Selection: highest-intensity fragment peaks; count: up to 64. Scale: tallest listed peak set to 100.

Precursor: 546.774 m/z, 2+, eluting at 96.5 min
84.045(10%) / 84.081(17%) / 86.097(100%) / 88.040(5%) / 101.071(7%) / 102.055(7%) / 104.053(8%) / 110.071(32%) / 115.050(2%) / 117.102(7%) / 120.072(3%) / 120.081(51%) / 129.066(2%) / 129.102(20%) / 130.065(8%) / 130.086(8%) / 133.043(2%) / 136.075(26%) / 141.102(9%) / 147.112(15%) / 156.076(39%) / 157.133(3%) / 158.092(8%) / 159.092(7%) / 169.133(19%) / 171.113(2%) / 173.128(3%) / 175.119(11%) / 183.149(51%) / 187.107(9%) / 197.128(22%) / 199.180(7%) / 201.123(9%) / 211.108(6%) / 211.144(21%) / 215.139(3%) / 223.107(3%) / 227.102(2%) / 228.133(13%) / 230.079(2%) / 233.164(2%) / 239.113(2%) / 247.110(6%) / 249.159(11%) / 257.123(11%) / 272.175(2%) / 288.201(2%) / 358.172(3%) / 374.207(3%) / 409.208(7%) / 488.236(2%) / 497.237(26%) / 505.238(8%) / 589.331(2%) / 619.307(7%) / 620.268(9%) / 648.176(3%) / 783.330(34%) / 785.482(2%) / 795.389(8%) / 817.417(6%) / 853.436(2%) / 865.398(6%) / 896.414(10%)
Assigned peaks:
ion	m/z
y1+ +H	156.076
y2+ +T	257.123
y3+ +T	358.172
y4+ +F	505.238
y5+ +D	620.268
y6+ +Y	783.330
y7+ +I	896.414
y8++ +P	497.237
b2+ +VP	197.128
y2-H2O+	239.113
y8-H2O++	488.236
a2+	169.133
int(PI-CO)	183.149
int(PI)	211.144
int(PIY)	374.207
Imm-L/I	86.097
Imm-D	88.040
Imm-H	110.071
Imm-F	120.081
Imm-Y	136.075
Candidate peptides:
1. VPIYDFTTH (0.99)
Modifications: none
Molecular formula: C52H73N11O15
Monoisotopic mass: 1091.5288 Da
Explained intensity: 63%
Cleavages seen: 8 of 8
Protein match: Uridine-cytidine kinase-like 1 (UCKL1, Q9NWZ5)
Position in protein: 180-188
Stretches of unproven order: none

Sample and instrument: The sample was taken from Homo sapiens. Recorded for this sample: strain: K562; treatment: none (nuclear proteome); extract: nuclear extract, FASP digest; method: label-free, SAX fractionation; fraction: SAX pH 6. Fragmentation was carried out by HCD.